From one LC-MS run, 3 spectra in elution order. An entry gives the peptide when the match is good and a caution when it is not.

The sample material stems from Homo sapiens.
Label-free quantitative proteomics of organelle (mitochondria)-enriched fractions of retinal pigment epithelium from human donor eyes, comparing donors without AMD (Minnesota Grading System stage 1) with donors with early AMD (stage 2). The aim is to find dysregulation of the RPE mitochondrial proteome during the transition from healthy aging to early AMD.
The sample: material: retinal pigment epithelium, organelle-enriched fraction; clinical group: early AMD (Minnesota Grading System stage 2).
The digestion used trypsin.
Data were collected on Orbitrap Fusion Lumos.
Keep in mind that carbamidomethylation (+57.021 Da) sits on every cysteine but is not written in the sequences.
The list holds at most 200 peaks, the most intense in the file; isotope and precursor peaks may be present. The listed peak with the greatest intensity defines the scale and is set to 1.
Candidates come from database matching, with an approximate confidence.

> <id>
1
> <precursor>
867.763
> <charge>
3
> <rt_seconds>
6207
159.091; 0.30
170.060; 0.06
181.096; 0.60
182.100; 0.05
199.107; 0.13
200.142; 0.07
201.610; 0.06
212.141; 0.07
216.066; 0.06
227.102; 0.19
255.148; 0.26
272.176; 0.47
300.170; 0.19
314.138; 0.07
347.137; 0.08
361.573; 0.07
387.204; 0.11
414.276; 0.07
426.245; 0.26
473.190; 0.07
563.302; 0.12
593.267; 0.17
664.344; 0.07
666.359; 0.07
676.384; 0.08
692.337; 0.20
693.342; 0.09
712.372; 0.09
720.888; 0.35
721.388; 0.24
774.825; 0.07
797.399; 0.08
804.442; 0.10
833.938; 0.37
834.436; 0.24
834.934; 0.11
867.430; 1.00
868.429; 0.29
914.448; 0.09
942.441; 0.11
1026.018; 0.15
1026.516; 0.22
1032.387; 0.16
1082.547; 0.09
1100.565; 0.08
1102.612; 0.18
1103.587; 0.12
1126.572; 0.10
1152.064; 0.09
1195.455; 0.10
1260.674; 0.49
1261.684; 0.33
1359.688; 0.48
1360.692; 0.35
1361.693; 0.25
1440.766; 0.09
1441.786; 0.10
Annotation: y(6)+ at 666.359, y(7)+ +M at 797.399, y(12)+ at 1359.688, y(18)++ at 1026.018, b(2)+ +WL at 300.170, b(3)+ +S at 387.204, b(19)++ at 1126.572, y(13)-H2O+ at 1440.766, y(13)-H2O++ at 720.888, a(2)+ at 272.176, precursor+++ at 867.430, int PETQH at 593.267, int PETQHV at 692.337, imm W at 159.091, int PETQHV 13C at 693.342, y(13)-H2O++ 13C at 721.388, y(18)++ 13C at 1026.516, y(12)+ 13C at 1360.692, y(12)+ 13C2 at 1361.693
Ranking:
1. WLSYPETQHVPLSQHMLGFAMK via the M+1 peak - 0.90

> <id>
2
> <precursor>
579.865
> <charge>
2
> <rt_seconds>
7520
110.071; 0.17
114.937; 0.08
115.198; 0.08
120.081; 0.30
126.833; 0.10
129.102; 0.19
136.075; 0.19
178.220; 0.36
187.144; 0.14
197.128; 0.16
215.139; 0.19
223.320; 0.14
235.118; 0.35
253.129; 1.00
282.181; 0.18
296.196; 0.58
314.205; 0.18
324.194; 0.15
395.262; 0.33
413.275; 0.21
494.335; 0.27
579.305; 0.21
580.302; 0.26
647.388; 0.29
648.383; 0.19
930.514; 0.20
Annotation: y(2)+ +PH at 253.129, y(6)+ at 647.388, y(6)++ at 324.194, b(2)+ +LT at 215.139, b(3)+ +V at 314.205, b(4)+ +V at 413.275, y(2)-H2O+ at 235.118, b(2)-H2O+ at 197.128, b(3)-H2O+ at 296.196, b(4)-H2O+ at 395.262, b(5)-H2O+ at 494.335, a(2)+ at 187.144, int PLA at 282.181, imm H at 110.071
Ranking:
1. LTVVVPLAIPH - 0.99

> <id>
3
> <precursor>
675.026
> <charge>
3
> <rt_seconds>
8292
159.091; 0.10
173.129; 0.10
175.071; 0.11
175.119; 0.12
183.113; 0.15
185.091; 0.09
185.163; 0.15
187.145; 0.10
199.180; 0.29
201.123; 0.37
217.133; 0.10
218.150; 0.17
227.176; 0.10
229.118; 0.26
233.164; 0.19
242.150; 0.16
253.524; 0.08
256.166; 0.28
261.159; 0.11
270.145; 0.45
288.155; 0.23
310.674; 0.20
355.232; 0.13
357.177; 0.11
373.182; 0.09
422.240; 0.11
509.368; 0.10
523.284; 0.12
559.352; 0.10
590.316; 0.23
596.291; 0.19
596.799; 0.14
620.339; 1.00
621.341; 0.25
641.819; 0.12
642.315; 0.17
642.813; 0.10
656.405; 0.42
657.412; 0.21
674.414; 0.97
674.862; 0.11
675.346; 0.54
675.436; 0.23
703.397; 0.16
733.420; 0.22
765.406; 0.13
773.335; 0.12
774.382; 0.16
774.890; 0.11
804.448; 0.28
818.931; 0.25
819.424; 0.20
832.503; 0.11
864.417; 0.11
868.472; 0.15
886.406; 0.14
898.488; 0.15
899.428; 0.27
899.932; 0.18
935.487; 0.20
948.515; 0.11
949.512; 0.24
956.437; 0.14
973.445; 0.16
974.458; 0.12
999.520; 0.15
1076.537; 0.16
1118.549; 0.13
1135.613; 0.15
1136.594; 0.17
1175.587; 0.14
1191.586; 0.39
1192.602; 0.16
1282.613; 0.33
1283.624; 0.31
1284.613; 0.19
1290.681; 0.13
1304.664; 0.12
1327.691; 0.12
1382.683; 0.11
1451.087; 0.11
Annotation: y(2)+ +AK at 218.150, y(5)+ +SFA at 523.284, y(6)+ +P at 620.339, y(6)++ at 310.674, y(7)+ +L at 733.420, y(8)+ +V at 832.503, y(12)+ at 1282.613, y(12)++ at 641.819, y(16)++ at 818.931, y(17)++ +V at 868.472, b(2)+ +SS at 175.071, b(3)+ +L at 288.155, b(12)+ at 1191.586, y(2)-NH3+ at 201.123, b(3)-H2O+ at 270.145, int VGV at 256.166, int VGVV at 355.232, y(6)+ 13C at 621.341, y(12)+ 13C at 1283.624
Ranking:
1. SSLVGVVVPDTDVLPSFAAK with a sodium ion in place of a proton (+21.982 Da); the site is not settled - 0.40
2. other - 0.60